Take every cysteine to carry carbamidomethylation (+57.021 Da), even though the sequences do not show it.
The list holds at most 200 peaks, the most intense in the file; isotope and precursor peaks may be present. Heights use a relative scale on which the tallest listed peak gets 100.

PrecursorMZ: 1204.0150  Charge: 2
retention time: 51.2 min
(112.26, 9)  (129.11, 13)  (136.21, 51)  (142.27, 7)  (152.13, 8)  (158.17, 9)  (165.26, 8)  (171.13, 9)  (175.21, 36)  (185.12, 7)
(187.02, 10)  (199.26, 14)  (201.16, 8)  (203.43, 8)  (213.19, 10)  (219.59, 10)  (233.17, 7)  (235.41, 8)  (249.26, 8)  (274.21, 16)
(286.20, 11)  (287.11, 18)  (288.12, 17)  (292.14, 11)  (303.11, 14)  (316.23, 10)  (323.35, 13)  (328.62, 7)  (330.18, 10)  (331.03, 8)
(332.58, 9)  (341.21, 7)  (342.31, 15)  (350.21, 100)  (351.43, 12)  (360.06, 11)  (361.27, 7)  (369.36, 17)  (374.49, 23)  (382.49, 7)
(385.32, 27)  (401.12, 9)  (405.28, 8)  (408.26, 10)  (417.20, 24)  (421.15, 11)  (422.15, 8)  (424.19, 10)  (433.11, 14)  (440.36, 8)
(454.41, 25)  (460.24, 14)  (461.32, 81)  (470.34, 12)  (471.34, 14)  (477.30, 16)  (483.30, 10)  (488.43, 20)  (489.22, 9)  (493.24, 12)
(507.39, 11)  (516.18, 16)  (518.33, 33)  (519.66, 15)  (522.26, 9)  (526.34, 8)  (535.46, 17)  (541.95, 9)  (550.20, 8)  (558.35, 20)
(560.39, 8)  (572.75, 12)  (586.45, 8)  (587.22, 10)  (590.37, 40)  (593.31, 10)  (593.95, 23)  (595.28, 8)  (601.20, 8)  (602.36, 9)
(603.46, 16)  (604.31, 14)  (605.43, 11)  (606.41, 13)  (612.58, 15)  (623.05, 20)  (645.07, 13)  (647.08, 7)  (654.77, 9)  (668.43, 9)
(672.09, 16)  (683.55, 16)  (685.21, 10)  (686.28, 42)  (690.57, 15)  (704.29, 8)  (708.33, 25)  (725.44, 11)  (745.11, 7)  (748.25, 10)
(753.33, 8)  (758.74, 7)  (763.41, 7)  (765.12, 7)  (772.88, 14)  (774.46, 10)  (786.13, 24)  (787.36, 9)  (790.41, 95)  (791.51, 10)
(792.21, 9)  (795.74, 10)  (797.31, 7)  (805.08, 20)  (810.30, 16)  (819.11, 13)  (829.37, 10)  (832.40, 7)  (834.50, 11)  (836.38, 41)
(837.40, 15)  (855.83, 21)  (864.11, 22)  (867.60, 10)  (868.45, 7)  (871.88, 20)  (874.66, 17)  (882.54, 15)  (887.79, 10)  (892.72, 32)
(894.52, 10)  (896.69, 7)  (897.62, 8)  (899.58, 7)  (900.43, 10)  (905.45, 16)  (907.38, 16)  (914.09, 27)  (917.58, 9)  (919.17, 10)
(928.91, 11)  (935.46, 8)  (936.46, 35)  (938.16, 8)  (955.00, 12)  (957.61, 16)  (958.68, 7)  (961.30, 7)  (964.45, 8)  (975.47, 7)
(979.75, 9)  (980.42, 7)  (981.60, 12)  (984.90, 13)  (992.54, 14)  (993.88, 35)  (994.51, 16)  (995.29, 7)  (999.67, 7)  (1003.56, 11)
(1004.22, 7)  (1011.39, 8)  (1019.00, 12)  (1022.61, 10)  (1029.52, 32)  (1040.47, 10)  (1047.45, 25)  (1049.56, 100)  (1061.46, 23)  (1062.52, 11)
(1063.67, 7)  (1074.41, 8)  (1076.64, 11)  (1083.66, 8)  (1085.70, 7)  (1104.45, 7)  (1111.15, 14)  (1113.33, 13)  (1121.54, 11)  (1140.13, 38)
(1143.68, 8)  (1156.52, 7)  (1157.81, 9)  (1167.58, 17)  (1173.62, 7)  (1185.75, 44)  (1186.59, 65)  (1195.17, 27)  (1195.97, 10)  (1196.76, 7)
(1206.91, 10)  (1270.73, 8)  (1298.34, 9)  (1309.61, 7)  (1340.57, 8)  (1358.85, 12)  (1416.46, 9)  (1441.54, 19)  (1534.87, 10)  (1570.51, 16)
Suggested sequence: ADYADSLTEN[Ammonia-loss]GTHGSDSLESAQR (favoured)
Fragment annotation:
ion	m/z
y10	1049.56
b3	350.21
y7	790.41
y4	461.32
y11	1186.59
imm(Y)	136.21
y16^2	836.38
y5	590.37
y1	175.21
y19^2	993.88
y18^2	936.46
b5-H2O	518.33
y20^2	1029.52
precursor-H2O^2	1195.17
y11^2	593.95
y8	905.45
b8	837.40
y9	992.54
y21^2	1111.15
y2-NH3	286.20
b4	421.15
y7+i	791.51
y1-NH3	158.17
b13-H2O	1340.57
a6	595.28
y9-NH3	975.47

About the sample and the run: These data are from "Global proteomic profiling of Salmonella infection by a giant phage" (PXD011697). Sample details: organism: Salmonella enterica serovar Typhimurium; material: cells; medium: M9CA medium with glucose. The protease used was trypsin. These spectra were measured on Orbitrap Fusion Lumos. Fragment masses are of low resolution, good to about 0.5 m/z.